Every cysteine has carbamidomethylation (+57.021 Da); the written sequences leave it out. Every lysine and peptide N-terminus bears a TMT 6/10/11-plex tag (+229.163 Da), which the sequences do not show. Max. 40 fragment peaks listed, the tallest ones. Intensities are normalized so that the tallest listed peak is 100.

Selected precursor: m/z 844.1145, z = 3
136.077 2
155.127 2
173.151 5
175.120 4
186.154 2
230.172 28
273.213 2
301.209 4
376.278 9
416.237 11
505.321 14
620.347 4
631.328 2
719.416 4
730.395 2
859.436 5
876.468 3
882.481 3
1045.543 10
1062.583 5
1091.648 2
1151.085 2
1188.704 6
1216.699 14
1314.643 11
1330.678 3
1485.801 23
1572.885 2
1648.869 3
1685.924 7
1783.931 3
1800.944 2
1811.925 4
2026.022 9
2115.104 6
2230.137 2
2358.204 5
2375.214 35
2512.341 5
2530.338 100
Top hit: ADGTGVEKPGDYYVDEK (prob. 0.99)
Precursor mass error: +0.4 ppm
Intensity explained: 77%
Bonds covered: 12 of 16
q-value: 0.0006
Protein match: Protein translocase subunit SecA (secA, Q0K6N3)
Observed mass: 2529.322 Da
Order not fixed by the main ion series: G3-G5, P9-D11
Fragment assignments: 136.077 imm(Y), 230.172 cleaved tag, 273.213 a_1, 301.209 b_1, 376.278 y_1, 416.237 b_2, 505.321 y_2, 620.347 y_3, 631.328 b_5, 719.416 y_4, 730.395 b_6, 859.436 b_7, 882.481 y_5, 1045.543 y_6, 1188.704 a_8, 1216.699 b_8, 1314.643 y_9, 1485.801 b_11, 1648.869 b_12, 1783.931 y_11-NH3, 1800.944 y_11, 1811.925 b_13, 2026.022 b_15, 2115.104 y_15, 2230.137 y_16, 2530.338 precursor

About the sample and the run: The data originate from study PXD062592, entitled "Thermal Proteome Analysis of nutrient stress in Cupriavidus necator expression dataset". The sample material stems from Cupriavidus necator H16. Sample details: strain: H16; material: cells. Peptides were produced with trypsin as the protease. The data come from Q Exactive. Fragment peaks have been charge-reduced to 1+ wherever their charge could be determined.